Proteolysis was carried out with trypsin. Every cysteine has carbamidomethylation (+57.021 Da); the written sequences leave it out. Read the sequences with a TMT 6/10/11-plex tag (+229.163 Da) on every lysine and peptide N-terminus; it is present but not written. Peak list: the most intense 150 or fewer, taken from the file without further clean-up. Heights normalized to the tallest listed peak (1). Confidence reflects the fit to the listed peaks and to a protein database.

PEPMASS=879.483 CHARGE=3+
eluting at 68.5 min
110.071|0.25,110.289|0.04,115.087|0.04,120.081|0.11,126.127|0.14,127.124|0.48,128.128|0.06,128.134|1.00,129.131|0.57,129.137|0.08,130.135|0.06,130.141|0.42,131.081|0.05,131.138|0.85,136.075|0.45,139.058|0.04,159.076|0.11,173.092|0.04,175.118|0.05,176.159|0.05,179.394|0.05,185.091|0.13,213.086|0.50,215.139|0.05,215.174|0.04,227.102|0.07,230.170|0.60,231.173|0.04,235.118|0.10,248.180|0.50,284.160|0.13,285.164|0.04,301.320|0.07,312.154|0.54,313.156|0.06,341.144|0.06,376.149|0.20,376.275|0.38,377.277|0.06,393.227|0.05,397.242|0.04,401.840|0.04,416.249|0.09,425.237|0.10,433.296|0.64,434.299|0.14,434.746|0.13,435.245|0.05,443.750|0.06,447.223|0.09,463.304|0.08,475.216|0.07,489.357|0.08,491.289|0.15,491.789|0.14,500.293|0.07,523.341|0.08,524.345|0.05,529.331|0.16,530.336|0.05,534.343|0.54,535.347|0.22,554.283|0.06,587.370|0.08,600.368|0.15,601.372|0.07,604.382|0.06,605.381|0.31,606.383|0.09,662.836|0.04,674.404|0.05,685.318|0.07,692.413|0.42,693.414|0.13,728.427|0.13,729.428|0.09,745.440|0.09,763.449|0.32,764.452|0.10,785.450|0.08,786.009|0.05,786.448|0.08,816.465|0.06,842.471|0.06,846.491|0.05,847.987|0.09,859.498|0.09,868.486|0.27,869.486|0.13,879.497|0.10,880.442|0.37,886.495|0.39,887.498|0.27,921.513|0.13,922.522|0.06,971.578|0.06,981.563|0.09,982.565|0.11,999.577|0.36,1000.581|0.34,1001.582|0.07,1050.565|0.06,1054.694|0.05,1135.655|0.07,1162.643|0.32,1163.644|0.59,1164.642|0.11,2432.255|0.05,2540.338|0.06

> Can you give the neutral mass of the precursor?
Evaluating 3 × (m/z − 1.00728) gives 2635.427 Da.

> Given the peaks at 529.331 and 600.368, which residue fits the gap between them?
That is a gap of 71.037, so it matches alanine (A) (residue mass 71.037).

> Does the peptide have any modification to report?
No modifications to list.

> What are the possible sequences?
WLAQGTIYPDVIESAASATGK - very strong, 99%

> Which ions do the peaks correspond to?
reporter = 128.134, reporter = 131.138, y2 = 433.296, cleaved tag = 230.170, y10 = 1163.644, reporter = 129.131, internal PDV = 312.154, y3 = 534.343, internal PD = 213.086, reporter = 127.124, immonium Y = 136.075, y5 = 692.413, reporter = 130.141, b6 = 886.495, y1 = 376.275, b7 = 999.577, b7 isotope = 1000.581, y6 = 763.449, b8 = 1162.643, y4 = 605.381, b6-H2O = 868.486, b6 isotope = 887.498, y3 isotope = 535.347, internal YPD = 376.149, b2 = 529.331, b3 = 600.368, reporter = 126.127, y2 isotope = 434.299, y5 isotope = 693.414, internal PD-CO = 185.091, b6-H2O isotope = 869.486, y8 = 921.513, b4 = 728.427, b7-H2O isotope = 982.565, y10 isotope = 1164.642, internal GT = 159.076, internal PDVI = 425.237, y6 isotope = 764.452, y4 isotope = 606.383, b7-H2O = 981.563, b1 = 416.249, y6-H2O = 745.440, b4 isotope = 729.428, y4-H2O = 587.370, reporter = 129.137, b5 = 785.450, b5 isotope = 786.448, b7 2nd isotope = 1001.582, internal YPDV = 475.216, b3 isotope = 601.372, internal PDV isotope = 313.156, internal PDVIE = 554.283, y9 = 1050.565, reporter = 130.135, reporter = 128.128, y8 isotope = 922.522, y1 isotope = 377.277, internal GT-CO = 131.081, y5-H2O = 674.404, internal TI = 215.139, b2 isotope = 530.336, internal AT = 173.092, cleaved tag isotope = 231.173

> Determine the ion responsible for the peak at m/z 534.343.
The signal at m/z 534.343 is annotated y3: the last 3 residues (TGK), charge 1+.

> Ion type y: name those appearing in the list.
y1, y2, y3, y4, y5, y6, y8, y9 and y10.